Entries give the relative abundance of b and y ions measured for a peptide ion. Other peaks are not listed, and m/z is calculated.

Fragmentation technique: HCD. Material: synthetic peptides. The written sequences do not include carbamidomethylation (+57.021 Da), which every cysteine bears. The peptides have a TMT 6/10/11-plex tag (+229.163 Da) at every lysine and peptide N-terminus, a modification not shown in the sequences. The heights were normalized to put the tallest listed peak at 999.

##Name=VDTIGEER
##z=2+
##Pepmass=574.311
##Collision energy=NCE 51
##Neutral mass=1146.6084
m/z (Th)|rel. int.|Ion
844.461|20|b(6)
819.384|20|y(7)
715.419|100|b(5)
704.357|210|y(6)
658.397|70|b(4)
603.310|50|y(5)
545.313|470|b(3)
490.226|70|y(4)
444.266|759|b(2)
433.204|20|y(3)
329.239|200|b(1)
304.162|420|y(2)
175.119|999|y(1)

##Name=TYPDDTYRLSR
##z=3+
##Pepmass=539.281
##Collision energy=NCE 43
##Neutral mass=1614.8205
m/z (Th)|rel. int.|Ion
1122.554|20|y(9)
922.436|30|b(6)
910.474|10|y(7)
821.388|200|b(5)
795.447|20|y(6)
721.362|30|b(10)++
706.361|220|b(4)
643.312|70|y(10)++
621.304|50|b(8)++
591.334|10|b(3)
561.781|180|y(9)++
513.254|20|y(8)++
494.281|779|b(2)
455.741|490|y(7)++
398.227|999|y(6)++
375.235|340|y(3)
347.703|90|y(5)++
331.218|579|b(1)
266.172|30|y(4)++
262.151|160|y(2)
175.119|440|y(1)

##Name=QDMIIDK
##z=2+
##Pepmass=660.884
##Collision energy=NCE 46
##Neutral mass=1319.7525
m/z (Th)|rel. int.|Ion
963.538|30|y(6)
945.491|20|b(6)
848.511|30|y(5)
830.464|20|b(5)
717.380|120|b(4)
604.387|70|y(3)
604.296|390|b(3)
491.303|100|y(2)
473.256|999|b(2)
376.276|420|y(1)
359.239|20|y(4)++
358.229|190|b(1)

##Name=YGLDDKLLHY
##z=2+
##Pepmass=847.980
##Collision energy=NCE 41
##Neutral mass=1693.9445
m/z (Th)|rel. int.|Ion
1376.819|30|b(8)
1302.725|40|y(9)
1263.735|40|b(7)
1245.704|20|y(8)
1150.651|100|b(6)
1017.593|60|y(6)
902.566|150|y(5)
793.393|999|b(5)
757.443|30|b(9)++
688.913|150|b(8)++
678.366|509|b(4)
632.371|360|b(7)++
623.356|20|y(8)++
575.829|310|b(6)++
563.339|120|b(3)
450.255|240|b(2)
432.224|40|y(3)
393.234|220|b(1)
319.140|380|y(2)

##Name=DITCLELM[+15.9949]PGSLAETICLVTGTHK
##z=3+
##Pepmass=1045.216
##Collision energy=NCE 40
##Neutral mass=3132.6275
m/z (Th)|rel. int.|Ion
1913.036|10|y(16)
1558.846|30|y(12)
1487.809|30|y(11)
1358.766|60|y(10)
1257.719|60|y(9)
1221.606|320|b(8)
1144.635|170|y(8)
1074.570|539|b(7)
1030.540|20|y(17)++
984.604|110|y(7)
961.486|999|b(6)
871.520|190|y(6)
832.444|330|b(5)
772.451|420|y(5)
719.360|440|b(4)
671.404|280|y(4)
629.363|40|y(9)++
614.382|130|y(3)
559.329|180|b(3)
513.335|350|y(2)
458.281|170|b(2)
436.264|20|y(6)++
386.729|50|y(5)++
376.276|490|y(1)
345.197|190|b(1)
336.206|10|y(4)++
307.695|10|y(3)++
257.171|50|y(2)++

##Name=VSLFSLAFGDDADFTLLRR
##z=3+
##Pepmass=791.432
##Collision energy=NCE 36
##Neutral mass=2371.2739
m/z (Th)|rel. int.|Ion
1567.784|90|b(13)
1425.712|30|y(12)
1381.720|100|b(11)
1278.644|40|y(11)
1266.693|100|b(10)
1221.622|20|y(10)
1151.666|30|b(9)
1106.595|60|y(9)
1099.588|120|b(18)++
1094.645|60|b(8)
1022.529|90|y(18)++
991.568|60|y(8)
979.013|20|y(17)++
947.576|370|b(7)
922.471|70|y(16)++
876.539|280|b(6)
848.936|40|y(15)++
805.504|130|y(6)
763.455|569|b(5)
748.878|50|y(13)++
713.360|60|y(12)++
676.423|260|b(4)
658.436|30|y(5)
639.826|40|y(11)++
611.315|40|y(10)++
557.388|30|y(4)
553.801|320|y(9)++
529.355|270|b(3)
496.288|539|y(8)++
460.769|40|y(7)++
444.304|30|y(3)
416.271|160|b(2)
403.256|999|y(6)++
331.220|20|y(2)
329.722|40|y(5)++
329.239|220|b(1)
279.198|30|y(4)++
222.656|20|y(3)++
175.119|400|y(1)

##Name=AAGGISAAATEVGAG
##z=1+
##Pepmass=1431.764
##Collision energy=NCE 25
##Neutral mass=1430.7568
m/z (Th)|rel. int.|Ion
1356.732|420|b(14)
1285.695|240|b(13)
1228.673|999|b(12)
1129.605|689|b(11)
1060.527|30|y(13)
1000.562|330|b(10)
899.515|470|b(9)
828.478|480|b(8)
757.441|270|b(7)
686.403|190|b(6)
599.371|270|b(5)
486.287|60|b(4)
429.266|50|b(3)
372.244|110|b(2)
301.207|40|b(1)

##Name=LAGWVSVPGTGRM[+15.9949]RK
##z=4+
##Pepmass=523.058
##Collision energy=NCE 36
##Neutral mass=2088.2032
m/z (Th)|rel. int.|Ion
942.561|49|b(7)
843.493|311|b(6)
756.461|213|b(5)
716.916|33|y(11)++
667.382|246|y(10)++
657.392|704|b(4)
623.866|65|y(9)++
574.332|999|y(8)++
525.806|65|y(7)++
497.295|16|y(6)++
478.280|16|y(11)+++
471.313|344|b(3)
445.257|49|y(10)+++
416.247|33|y(9)+++
414.291|65|b(2)
383.224|360|y(8)+++
376.276|197|y(1)
343.254|49|b(1)

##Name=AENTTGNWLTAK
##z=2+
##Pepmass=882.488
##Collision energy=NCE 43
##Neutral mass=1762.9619
m/z (Th)|rel. int.|Ion
1317.664|30|b(10)
1216.616|80|b(9)
1119.636|40|y(8)
1103.532|170|b(8)
1018.588|70|y(7)
961.567|40|y(6)
917.453|689|b(7)
847.524|130|y(5)
803.410|250|b(6)
746.388|220|b(5)
661.445|310|y(4)
645.341|340|b(4)
548.361|649|y(3)
544.293|639|b(3)
447.313|619|y(2)
430.250|899|b(2)
376.276|999|y(1)
301.207|849|b(1)

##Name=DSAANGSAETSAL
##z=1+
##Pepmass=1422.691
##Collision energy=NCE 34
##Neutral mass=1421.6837
m/z (Th)|rel. int.|Ion
1291.596|190|b(12)
1220.559|370|b(11)
1133.527|509|b(10)
1032.479|999|b(9)
903.437|500|b(8)
832.400|759|b(7)
745.368|460|b(6)
688.346|839|b(5)
574.303|839|b(4)
503.266|809|b(3)
432.229|450|b(2)
345.197|739|b(1)

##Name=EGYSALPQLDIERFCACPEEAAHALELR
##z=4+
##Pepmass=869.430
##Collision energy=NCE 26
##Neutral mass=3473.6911
m/z (Th)|rel. int.|Ion
1369.673|100|y(23)++
1369.144|70|b(22)++
1333.625|60|b(21)++
1313.131|120|y(22)++
1264.605|50|y(21)++
1235.638|170|y(11)
1233.585|60|b(19)++
1200.575|50|y(20)++
1144.033|90|y(19)++
1120.537|350|b(17)++
1075.562|120|b(8)
1063.172|250|b(26)+++
1040.522|170|b(16)++
1029.978|50|y(17)++
1020.495|80|y(26)+++
1020.158|40|b(25)+++
1009.543|90|y(9)
1005.004|70|b(15)++
982.464|60|b(24)+++
958.784|90|b(23)+++
924.988|50|b(14)++
880.500|180|y(8)
875.756|490|y(22)+++
851.454|440|b(13)++
850.451|999|b(6)
809.463|190|y(7)
738.426|350|y(6)
737.367|460|b(5)
724.682|110|y(18)+++
698.338|80|y(12)++
666.330|60|b(4)
618.323|430|y(11)++
601.367|240|y(5)
530.330|110|y(4)
505.275|130|y(9)++
440.754|150|y(8)++
417.246|40|y(3)
405.235|100|y(7)++
369.716|290|y(6)++
359.213|40|b(1)
288.203|539|y(2)
175.119|80|y(1)